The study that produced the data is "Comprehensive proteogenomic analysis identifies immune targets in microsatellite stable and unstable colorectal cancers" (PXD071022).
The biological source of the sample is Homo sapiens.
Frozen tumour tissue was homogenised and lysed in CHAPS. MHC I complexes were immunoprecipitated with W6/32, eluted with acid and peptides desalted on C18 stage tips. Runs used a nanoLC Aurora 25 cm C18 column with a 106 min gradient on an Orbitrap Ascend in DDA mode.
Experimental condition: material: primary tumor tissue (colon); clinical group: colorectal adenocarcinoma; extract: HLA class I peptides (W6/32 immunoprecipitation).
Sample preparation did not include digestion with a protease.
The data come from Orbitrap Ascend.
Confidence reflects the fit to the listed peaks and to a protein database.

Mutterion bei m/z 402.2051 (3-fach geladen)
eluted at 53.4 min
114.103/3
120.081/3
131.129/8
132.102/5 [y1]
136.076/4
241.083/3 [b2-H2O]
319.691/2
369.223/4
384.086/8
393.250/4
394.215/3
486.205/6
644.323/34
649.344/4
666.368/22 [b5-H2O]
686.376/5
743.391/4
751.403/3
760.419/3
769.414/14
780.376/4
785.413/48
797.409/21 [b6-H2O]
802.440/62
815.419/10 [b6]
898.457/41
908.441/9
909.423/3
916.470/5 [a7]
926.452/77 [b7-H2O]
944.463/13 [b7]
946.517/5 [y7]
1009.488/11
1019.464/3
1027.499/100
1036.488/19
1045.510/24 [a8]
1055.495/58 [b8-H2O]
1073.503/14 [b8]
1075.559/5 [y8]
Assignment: EELRRMEEL 99%
Modified residues: none
Share of listed intensity explained: 39%
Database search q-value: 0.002
Stretches of unproven order: L3-M6